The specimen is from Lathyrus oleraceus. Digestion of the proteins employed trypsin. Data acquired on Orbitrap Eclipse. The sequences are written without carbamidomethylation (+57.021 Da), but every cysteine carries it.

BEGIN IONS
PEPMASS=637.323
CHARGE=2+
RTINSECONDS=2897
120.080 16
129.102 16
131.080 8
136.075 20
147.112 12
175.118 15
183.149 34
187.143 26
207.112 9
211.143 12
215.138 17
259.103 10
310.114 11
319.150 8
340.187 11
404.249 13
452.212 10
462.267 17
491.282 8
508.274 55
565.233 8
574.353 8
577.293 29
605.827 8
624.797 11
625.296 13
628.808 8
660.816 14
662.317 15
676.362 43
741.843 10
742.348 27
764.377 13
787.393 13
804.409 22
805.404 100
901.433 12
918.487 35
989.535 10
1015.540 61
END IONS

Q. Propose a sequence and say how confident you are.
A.
* SGNPIEVDSSLR 99%

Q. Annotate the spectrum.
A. y(1) (175.118); int. PI-CO (183.149); int. PI (211.143); b(3) (259.103); int. PIE (340.187); b(5)-NH3 (452.212); y(4) (462.267); y(9)++ (508.274); y(5) (577.293); precursor-NH3++ (628.808); y(6) (676.362); y(7)-H2O (787.393); y(7) (805.404); y(8) (918.487); y(9) (1015.540)

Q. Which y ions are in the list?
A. y1, y4, y5, y6, y7, y8 and y9.

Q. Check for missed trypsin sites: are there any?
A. No, none.

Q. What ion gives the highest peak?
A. The peak at m/z 805.404 is y(7): the last 7 residues (EVDSSLR), charge 1+.

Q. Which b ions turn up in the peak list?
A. b3.